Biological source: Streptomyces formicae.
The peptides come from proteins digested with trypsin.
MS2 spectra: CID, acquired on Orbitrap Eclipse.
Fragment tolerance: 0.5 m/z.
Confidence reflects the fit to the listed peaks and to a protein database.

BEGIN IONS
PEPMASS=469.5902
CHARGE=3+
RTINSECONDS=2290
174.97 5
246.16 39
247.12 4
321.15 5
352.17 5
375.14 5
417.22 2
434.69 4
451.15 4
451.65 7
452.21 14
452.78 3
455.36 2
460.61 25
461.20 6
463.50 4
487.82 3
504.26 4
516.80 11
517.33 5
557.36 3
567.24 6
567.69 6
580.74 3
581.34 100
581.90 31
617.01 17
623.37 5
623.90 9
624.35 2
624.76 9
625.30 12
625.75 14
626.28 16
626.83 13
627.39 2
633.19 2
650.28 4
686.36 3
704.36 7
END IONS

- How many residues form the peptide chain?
  9 amino acid residues.

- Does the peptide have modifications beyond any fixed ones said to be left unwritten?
  Yes. What should be reported: a TMTpro tag on the N-terminus.

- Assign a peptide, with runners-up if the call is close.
  (+304.21)-RLEAEEEAR - very strong

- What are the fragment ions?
  - y1, 174.97
- y2, 246.16
- y3, 375.14
- y4, 504.26
- y5, 633.19
- y6, 704.36
- y7^2+, 417.22
- b1, 461.20
- b5^2+, 452.21
- b6^2+, 516.80
- b7^2+, 581.34
- b8^2+, 617.01
- b2-NH3, 557.36

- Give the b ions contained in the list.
  b1, b5, b6, b7 and b8.

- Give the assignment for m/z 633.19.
  mz=633.19; ion=y5; description=the last 5 residues (EEEAR), charge 1+